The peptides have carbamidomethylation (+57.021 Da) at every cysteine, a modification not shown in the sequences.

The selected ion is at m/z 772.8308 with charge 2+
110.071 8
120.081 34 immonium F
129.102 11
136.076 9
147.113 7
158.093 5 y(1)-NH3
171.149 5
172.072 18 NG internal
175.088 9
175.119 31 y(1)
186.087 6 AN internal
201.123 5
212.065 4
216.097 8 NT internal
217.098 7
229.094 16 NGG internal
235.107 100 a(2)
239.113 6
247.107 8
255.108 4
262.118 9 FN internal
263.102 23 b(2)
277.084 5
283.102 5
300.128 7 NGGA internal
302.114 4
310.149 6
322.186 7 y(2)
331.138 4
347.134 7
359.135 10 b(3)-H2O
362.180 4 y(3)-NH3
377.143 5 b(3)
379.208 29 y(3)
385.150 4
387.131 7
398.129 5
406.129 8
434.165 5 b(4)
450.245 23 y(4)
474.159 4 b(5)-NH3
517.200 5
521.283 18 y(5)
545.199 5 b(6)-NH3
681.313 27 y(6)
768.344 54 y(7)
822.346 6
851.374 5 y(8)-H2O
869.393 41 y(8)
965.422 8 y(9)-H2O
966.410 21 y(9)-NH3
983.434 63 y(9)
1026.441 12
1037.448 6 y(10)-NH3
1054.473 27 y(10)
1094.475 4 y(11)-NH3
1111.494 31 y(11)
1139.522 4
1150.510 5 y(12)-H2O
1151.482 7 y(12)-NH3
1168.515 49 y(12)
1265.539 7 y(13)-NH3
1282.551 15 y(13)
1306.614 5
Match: DFNGGANTSCAAGFR, secure, 99%
Modified residues: only the fixed ones; Elemental formula: C63H93N21O23S; Theoretical neutral mass: 1543.6474 Da; Precursor mass error: -0.2 ppm; Bond coverage: 13 of 14; Residues the ladder does not order: D1-F2

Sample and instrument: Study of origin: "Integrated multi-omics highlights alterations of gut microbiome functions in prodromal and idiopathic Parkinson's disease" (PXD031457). Sample details: organism: human gut metagenome; material: feces. Peptides were produced with trypsin as the protease. Spectrometer: Q Exactive HF.